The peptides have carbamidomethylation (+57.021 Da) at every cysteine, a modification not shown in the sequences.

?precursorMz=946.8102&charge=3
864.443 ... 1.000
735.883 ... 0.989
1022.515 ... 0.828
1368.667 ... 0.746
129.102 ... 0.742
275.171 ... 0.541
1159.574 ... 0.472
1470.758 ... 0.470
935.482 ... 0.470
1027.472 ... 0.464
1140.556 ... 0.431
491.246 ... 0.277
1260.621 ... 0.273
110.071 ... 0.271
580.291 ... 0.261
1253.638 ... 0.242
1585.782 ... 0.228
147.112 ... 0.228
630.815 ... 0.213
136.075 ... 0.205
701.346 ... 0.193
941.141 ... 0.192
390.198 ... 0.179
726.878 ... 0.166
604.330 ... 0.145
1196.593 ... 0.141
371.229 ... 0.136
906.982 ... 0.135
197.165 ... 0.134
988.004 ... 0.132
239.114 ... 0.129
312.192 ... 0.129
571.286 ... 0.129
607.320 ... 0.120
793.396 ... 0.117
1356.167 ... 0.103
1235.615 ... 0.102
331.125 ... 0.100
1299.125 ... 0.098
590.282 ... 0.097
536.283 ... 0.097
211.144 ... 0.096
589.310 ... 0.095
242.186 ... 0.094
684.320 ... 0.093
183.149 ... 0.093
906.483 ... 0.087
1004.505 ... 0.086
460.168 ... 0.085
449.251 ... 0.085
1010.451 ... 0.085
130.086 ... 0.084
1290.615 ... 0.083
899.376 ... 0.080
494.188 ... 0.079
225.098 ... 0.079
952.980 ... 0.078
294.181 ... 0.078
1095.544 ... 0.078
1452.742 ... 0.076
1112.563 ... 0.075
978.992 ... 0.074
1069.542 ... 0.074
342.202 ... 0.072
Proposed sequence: KIESNEYYLIDPLTHSAPYLTN[Deamidated]GAK (99%)
Modified residues: deamidation on N22; Molecular formula: C129H196N30O42; Precursor mass error: -1.3 ppm; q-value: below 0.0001; Observed mass: 2837.409 Da; Order not shown by the fragments: K1-I2, S4-E6, P12-L13, P18-Y19, G23-A24
Peak identities: 147.112 [y1]; 275.171 [y3]; 390.198 [y4]; 491.246 [y5]; 604.330 [y6]; 864.443 [y8]; 935.482 [y9]; 1022.515 [y10]; 1159.574 [y11]; 580.291 [y11 2+]; 1260.621 [y12]; 630.815 [y12 2+]; 1470.758 [y14]; 735.883 [y14 2+]; 1585.782 [y15]; 793.396 [y15 2+]; 906.483 [y17 2+]; 1069.542 [y19 2+]; 1299.125 [y23 2+]; 242.186 [b2]; 371.229 [b3]; 701.346 [b6]; 1027.472 [b8]; 1140.556 [b9]; 1253.638 [b10]; 1368.667 [b11]; 129.102 [y1-H2O]; 130.086 [y1-NH3]; 1004.505 [y10-H2O]; 571.286 [y11-H2O 2+]; 1452.742 [y14-H2O]; 726.878 [y14-H2O 2+]; 1290.615 [y23-NH3 2+]; 684.320 [b6-NH3]; 1010.451 [b8-NH3]; 978.992 [b17-H2O 2+]; 1112.563 [a9]; 941.141 [prec-NH3 3+]; 183.149 [internal PL-CO]; 211.144 [internal PL]; 225.098 [internal HS]; 239.114 [internal TH]; 294.181 [internal PLT-H2O]; 312.192 [internal PLT]; 331.125 [internal ESN]; 342.202 [internal LID]; 449.251 [internal PLTH]; 460.168 [internal ESNE]; 494.188 [internal SNEY]; 536.283 [internal PLTHS]; 590.282 [internal PYLTN[Deamidated]]; 607.320 [internal PLTHSA]; 110.071 [immonium H]; 136.075 [immonium Y]; 906.982 [y17 2+ isotope]

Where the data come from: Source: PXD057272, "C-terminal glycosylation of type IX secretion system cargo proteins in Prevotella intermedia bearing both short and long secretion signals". The analysed material came from Prevotella intermedia ATCC 25611 = DSM 20706. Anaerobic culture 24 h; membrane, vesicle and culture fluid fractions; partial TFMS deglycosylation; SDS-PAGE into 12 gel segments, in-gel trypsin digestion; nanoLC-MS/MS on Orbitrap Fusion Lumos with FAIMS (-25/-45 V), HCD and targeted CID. The protease here was trypsin. For these measurements the instrument was Orbitrap Fusion Lumos and fragmentation was done by HCD.